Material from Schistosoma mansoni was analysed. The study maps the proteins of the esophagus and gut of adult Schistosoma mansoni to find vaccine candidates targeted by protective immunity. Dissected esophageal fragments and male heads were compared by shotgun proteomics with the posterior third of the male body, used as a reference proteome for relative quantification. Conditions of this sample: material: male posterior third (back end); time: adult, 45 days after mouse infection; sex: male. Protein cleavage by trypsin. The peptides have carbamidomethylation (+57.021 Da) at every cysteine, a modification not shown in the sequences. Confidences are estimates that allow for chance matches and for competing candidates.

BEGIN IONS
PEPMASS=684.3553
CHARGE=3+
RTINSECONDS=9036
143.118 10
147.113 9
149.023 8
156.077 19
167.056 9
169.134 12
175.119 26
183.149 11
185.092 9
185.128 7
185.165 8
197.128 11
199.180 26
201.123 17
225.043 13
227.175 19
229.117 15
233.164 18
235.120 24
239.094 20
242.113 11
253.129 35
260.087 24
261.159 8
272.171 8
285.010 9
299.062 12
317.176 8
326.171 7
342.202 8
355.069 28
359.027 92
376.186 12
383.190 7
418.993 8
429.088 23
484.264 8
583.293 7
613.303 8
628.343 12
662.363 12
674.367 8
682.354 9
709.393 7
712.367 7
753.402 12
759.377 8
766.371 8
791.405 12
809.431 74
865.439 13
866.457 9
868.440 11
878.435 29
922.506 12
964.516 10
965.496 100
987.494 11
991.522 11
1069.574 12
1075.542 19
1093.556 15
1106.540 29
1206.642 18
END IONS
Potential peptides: {"SGDMDLLIIQPGHAEWIR": 0.90}
Modified residues: none
Mass error: +6.6 ppm
Cleavages seen: 7 of 17
Source protein: Laminin subunit alpha-1 (A0A5K4FDV5)
Protein positions: 2957-2974
Observed mass: 2050.044 Da
Peak identities: y(1) (175.119), b(3) (260.087), internal DLL (342.202), y(5) (674.367), y(7) (868.440), y(8) (965.496), y(9)-H2O (1075.542), y(9) (1093.556), y(10) (1206.642)
Likely interfering peptide: VPIDVNAMNIDLMSISGHK, 3+, precursor 685.35. Ions: y(1) (147.113), b(2) (197.128), y(6) (628.343), b(7) (709.393), y(7) (759.377), y(9) (987.494)